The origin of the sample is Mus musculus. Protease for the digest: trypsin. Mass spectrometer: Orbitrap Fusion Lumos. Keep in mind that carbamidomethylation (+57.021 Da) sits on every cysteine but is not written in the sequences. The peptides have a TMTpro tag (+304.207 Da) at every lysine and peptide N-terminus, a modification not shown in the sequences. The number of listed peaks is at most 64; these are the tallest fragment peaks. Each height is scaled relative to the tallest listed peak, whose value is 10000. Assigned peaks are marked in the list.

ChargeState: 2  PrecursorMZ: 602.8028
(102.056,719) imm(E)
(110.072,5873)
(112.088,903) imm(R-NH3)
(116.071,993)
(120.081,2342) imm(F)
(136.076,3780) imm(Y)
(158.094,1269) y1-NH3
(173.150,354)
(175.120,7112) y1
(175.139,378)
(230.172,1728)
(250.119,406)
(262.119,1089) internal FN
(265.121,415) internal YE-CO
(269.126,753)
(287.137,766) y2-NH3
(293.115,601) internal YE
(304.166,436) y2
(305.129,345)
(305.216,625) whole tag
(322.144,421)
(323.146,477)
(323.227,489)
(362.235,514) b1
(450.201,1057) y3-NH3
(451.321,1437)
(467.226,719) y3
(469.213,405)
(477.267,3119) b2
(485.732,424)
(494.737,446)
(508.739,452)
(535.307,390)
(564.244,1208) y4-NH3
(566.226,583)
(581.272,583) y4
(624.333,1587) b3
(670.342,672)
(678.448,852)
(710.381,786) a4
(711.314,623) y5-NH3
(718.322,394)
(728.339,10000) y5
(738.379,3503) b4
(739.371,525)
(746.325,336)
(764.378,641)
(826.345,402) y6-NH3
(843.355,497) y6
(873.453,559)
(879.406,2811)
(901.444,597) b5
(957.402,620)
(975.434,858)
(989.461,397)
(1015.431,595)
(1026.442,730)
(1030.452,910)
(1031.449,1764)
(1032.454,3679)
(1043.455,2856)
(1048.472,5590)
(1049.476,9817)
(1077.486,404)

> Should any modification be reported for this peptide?
Negative.

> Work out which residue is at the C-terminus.
Arginine (R)

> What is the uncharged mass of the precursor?
It comes to 1203.591 Da, via (m/z − 1.00728) × 2.

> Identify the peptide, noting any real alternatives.
GDFNYER
Match confidence: very high

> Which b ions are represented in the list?
b1, b2, b3, b4 and b5.